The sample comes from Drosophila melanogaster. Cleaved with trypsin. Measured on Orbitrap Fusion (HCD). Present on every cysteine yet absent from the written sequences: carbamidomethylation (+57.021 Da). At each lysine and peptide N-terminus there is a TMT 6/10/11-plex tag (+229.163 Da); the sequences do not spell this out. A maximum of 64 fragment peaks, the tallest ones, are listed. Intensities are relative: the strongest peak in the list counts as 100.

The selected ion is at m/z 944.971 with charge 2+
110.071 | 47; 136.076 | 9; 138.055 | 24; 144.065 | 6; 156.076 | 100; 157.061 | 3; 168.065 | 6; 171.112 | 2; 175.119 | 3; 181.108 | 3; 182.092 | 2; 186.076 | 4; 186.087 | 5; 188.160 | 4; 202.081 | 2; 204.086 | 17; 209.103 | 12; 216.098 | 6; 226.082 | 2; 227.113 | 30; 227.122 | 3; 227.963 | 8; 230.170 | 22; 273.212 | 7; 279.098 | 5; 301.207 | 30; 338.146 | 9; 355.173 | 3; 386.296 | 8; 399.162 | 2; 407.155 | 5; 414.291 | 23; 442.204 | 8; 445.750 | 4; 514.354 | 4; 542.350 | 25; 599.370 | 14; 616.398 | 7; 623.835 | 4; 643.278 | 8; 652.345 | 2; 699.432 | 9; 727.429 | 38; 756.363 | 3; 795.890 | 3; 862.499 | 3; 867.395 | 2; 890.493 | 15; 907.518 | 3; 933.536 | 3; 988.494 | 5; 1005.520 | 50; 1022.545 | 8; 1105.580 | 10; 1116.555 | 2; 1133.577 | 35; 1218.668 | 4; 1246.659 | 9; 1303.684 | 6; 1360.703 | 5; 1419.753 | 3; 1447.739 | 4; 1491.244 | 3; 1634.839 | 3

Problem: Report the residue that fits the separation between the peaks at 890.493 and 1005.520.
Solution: The distance between the peaks is 115.027, which fits the residue mass of aspartate (D), 115.027.

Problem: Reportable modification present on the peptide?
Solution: None.

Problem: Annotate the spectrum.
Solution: [(156.076, "y1 +H"), (227.113, "y2 +A"), (355.173, "y3 +Q"), (442.204, "y4 +S"), (643.278, "y7 +GGS"), (756.363, "y8 +L"), (301.207, "b1 +A"), (414.291, "b2 +I"), (542.350, "b3 +Q"), (599.370, "b4 +G"), (727.429, "b5 +Q"), (890.493, "b6 +Y"), (1005.520, "b7 +D"), (1133.577, "b8 +Q"), (1246.659, "b9 +L"), (1303.684, "b10 +G"), (1360.703, "b11 +G"), (1447.739, "b12 +S"), (209.103, "y2-H2O"), (338.146, "y3-NH3"), (867.395, "y9-NH3"), (988.494, "b7-NH3"), (1116.555, "b8-NH3"), (273.212, "a1"), (386.296, "a2"), (514.354, "a3"), (699.432, "a5"), (862.499, "a6"), (1105.580, "a8"), (1218.668, "a9"), (171.112, "internal LG"), (186.087, "internal QG"), (202.081, "internal GGS"), (216.098, "internal SQ"), (279.098, "internal YD"), (407.155, "internal QYD"), (110.071, "imm. H"), (136.076, "imm. Y"), (230.170, "intact tag")]

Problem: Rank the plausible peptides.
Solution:
1) AIQGQYDQLGGSSQAH: very high

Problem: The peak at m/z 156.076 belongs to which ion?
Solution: It is y1 at m/z 156.076: the last residue (H), charge 1+.

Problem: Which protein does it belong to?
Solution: FI02846p (TwdlB-RA, B5RII9), residues 250 to 265; the same sequence is also encoded elsewhere (other genes: 2).

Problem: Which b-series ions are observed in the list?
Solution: b1, b2, b3, b4, b5, b6, b7, b8, b9, b10, b11 and b12.